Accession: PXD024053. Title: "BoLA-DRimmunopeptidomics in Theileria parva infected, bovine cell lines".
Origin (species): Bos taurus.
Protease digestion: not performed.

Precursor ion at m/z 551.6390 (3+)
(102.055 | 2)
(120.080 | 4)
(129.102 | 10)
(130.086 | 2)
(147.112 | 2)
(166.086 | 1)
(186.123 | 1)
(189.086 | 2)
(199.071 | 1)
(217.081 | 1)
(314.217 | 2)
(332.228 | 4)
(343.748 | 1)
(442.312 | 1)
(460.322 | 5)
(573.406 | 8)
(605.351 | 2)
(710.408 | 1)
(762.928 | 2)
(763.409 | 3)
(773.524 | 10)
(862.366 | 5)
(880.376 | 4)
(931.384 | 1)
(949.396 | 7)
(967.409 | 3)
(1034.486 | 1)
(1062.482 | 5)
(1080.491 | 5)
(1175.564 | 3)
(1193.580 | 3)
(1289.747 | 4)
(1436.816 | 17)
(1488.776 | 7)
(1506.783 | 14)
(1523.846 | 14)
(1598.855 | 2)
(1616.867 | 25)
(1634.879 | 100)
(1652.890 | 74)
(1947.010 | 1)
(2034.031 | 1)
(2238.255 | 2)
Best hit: ESFTRGSDSLIKGKK (0.99)
PTMs: none; Elemental formula: C71H121N21O24; Error: +3.5 ppm; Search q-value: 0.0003; From protein: Prohibitin-2 (PHB2, Q2HJ97); Species: Bos taurus; Precursor neutral mass: 1651.895 Da
Peak annotations: 1652.890 prec, 1436.816 y13, 1523.846 y14, 1506.783 b14, 129.102 y1-H2O, 773.524 y7, 573.406 y5, 1488.776 b14-H2O, 949.396 b9-H2O, 862.366 b8-H2O, 1062.482 b10-H2O, 460.322 y4, 1080.491 b10, 120.080 imm F, 1289.747 y12, 880.376 b8, 332.228 y3, 967.409 b9, 1193.580 b11, 1175.564 b11-H2O, 147.112 y1, 314.217 y3-H2O, 102.055 a1, 189.086 a2, 130.086 y1-NH3, 442.312 y4-H2O, 199.071 b2-H2O, 217.081 b2, 343.748 y6^2+